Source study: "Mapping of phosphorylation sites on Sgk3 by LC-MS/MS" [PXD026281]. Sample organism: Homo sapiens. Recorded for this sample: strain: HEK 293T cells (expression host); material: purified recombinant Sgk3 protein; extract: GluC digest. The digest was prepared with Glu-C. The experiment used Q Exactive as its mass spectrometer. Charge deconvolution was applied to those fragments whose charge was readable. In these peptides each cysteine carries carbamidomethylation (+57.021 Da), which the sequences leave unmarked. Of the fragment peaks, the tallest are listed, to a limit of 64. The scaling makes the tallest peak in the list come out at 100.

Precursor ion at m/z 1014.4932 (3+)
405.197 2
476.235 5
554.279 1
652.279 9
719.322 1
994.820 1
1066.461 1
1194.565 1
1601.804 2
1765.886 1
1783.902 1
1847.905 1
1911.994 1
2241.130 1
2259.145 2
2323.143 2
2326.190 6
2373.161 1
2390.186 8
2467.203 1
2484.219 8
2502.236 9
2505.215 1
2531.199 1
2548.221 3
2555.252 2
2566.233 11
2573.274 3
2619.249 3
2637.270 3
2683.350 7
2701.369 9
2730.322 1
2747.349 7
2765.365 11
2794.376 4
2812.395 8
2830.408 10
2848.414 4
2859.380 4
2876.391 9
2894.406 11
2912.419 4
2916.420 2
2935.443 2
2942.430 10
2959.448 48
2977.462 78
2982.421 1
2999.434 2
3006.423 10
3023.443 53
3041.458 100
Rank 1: HNERDRRIYANM(ox)FKKFAEQDAKEE 90%
PTMs: oxidation on M12 | Molecular formula: C130H201N41O42S | Matched intensity: 47% | Bond coverage: 9 of 23 | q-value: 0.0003 | From protein: Peptidyl-prolyl cis-trans isomerase FKBP5 (FKBP5, Q13451) | Position in protein: 401-424
Annotation: 405.197 (y3) | 476.235 (y4) | 719.322 (y6) | 1066.461 (y9) | 1194.565 (y10) | 2390.186 (y19) | 2505.215 (y20) | 652.279 (b5) | 1847.905 (b14) | 2323.143 (b18) | 2566.233 (b20) | 2637.270 (b21) | 2765.365 (b22) | 2894.406 (b23) | 2326.190 (y19-CH4SO) | 2373.161 (y19-NH3) | 1783.902 (b14-CH4SO) | 1911.994 (b15-CH4SO) | 2259.145 (b18-CH4SO) | 2502.236 (b20-CH4SO) | 2548.221 (b20-H2O) | 2573.274 (b21-CH4SO) | 2619.249 (b21-H2O) | 2701.369 (b22-CH4SO) | 2747.349 (b22-H2O) | 2830.408 (b23-CH4SO) | 2876.391 (b23-H2O) | 3041.458 (precursor)